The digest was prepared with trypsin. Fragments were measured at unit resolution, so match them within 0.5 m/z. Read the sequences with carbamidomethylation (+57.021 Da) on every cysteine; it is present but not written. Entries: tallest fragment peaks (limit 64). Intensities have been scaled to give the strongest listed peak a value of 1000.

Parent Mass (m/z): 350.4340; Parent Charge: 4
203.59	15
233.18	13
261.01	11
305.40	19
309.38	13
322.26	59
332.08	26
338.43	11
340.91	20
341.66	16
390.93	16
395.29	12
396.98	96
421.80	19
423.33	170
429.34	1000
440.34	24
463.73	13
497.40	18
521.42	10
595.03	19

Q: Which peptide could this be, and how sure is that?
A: LPFDHVFHHNK[+8.0142] - high, 99%

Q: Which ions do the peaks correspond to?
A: [(332.08, "b8³⁺"), (396.98, "y9³⁺"), (423.33, "y10-H2O³⁺")]

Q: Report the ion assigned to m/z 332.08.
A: The peak at m/z 332.08 is assigned to b8³⁺, which represents the first 8 residues (LPFDHVFH), charge 3+.

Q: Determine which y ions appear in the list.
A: y9.